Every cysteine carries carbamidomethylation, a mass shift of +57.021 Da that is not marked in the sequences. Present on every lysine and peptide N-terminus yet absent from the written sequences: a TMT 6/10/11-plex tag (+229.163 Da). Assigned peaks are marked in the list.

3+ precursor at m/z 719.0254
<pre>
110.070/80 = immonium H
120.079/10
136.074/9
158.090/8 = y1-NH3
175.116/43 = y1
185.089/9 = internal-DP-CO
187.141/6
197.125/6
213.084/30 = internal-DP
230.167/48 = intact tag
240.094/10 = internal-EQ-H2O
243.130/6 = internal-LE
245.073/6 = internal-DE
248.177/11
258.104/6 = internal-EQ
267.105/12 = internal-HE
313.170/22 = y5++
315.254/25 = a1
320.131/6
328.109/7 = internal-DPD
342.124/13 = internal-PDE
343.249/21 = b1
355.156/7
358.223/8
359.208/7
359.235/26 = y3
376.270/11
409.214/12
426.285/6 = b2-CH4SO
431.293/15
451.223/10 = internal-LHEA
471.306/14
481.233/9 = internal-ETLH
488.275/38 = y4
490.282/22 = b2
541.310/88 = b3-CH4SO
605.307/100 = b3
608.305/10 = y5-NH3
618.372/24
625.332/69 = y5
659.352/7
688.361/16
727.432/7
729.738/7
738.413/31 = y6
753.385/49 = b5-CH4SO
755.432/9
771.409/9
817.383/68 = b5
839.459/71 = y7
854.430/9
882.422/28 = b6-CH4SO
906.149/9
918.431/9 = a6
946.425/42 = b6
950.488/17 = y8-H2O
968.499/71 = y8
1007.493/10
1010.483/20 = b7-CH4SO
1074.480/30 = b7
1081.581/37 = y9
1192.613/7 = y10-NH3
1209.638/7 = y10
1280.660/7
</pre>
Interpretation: IM[+15.9949]DPDEQLETLHEALR
Posterior probability: 0.99
Other contenders: none found
Modifications: oxidation on M2 | Error: -13.3 ppm | Explained intensity: 84% | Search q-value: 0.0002 | Source protein: N-chimaerin (Chn1, Q91V57) | Residues: 369-384 | Measured neutral mass: 2154.054 Da

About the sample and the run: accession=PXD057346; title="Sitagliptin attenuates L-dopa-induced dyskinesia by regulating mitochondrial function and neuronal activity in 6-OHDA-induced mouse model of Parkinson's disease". This sample is of Mus musculus origin. Enzyme used for proteolysis: trypsin. Mass spectrometer Orbitrap Exploris 240, fragmentation HCD.